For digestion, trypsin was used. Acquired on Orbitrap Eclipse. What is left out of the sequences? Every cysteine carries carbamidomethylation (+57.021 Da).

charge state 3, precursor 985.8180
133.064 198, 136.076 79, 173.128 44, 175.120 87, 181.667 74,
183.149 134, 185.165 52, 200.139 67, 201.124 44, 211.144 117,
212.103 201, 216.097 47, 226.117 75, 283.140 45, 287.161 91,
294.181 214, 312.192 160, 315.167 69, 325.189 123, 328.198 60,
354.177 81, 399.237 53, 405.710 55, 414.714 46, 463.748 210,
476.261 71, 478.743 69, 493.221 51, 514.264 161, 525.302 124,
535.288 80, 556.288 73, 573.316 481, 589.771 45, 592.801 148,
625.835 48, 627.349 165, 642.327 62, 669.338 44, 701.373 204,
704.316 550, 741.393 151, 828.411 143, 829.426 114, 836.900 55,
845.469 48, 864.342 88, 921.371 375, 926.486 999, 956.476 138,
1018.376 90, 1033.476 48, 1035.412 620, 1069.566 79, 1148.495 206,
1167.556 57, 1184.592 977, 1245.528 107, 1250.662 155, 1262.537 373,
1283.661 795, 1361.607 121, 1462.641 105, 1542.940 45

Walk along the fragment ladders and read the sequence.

Precursor neutral mass is 2954.432 Da (m/z 985.8180, charge state 3+).

y ladder, starting at 19.018 for water plus a proton, read from the C-terminus:
y1 175.120: +156.102 = R
y? 493.221: +318.101 = a stretch that the mass alone does not identify
y? 704.316: +211.095 = a gap consistent with N + P
y? 864.342: +160.026 = C(+57.02)
y? 921.371: +57.029 = G
y? 1035.412: +114.041 = N
y? 1148.495: +113.083 = L/I
y? 1262.537: +114.042 = N
y? 1361.607: +99.070 = V
y? 1462.641: +101.034 = T
Spacing between the final y ion and MH+: 1492.80 = a stretch that the mass alone does not identify

b ladder, read from the N-terminal end, beginning with a proton (1.007):
b? 399.237: +398.230 = a stretch that the mass alone does not identify
b? 514.264: +115.027 = D
b? 627.349: +113.085 = L/I
b? 741.393: +114.044 = N
b? 828.411: +87.018 = S
b? 956.476: +128.065 = Q
b? 1069.566: +113.090 = L/I
b? 1184.592: +115.026 = D
b? 1283.661: +99.069 = V

b 1283.661 plus y 1462.641 differs from the neutral mass plus two protons by 210.14 = a gap consistent with L/I + P

Combined: <gap 398.230>DLNSQLDV<gap 210.14>TVNLNGC<gap 211.095><gap 318.101>R. These steps give only the mass of each gap. I and L are not distinguished.

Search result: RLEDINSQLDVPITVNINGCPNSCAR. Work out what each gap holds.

398.230 = RLE (calculated 398.228)
210.14 = PI (calculated 210.137)
211.095 = PN (calculated 211.096)
318.101 = SC(cam)A (calculated 318.100)
Whole peptide: calculated 2954.434 Da, measured 2954.432.

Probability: 99%
Peaks accounted for: int TV-CO at 173.128, y1 at 175.120, int PI-CO at 183.149, int TV at 201.124, int PI at 211.144, int PN at 212.103, int SQ at 216.097, int PIT-H2O at 294.181, int PIT at 312.192, int INS at 315.167, b3 at 399.237, b7-H2O 2+ at 405.710, b7 2+ at 414.714, b8 2+ at 478.743, y4 at 493.221, b4 at 514.264, int PITVN at 525.302, b9 2+ at 535.288, b10 2+ at 592.801, b5 at 627.349, b11 2+ at 642.327, y6 at 704.316, b6 at 741.393, b7 at 828.411, y15 2+ at 836.900, y7 at 864.342, y8 at 921.371, b8 at 956.476, y9-NH3 at 1018.376, y9 at 1035.412, b9 at 1069.566, y10 at 1148.495, b10-NH3 at 1167.556, b10 at 1184.592, y11-NH3 at 1245.528, y11 at 1262.537, b11 at 1283.661, y12 at 1361.607, y13 at 1462.641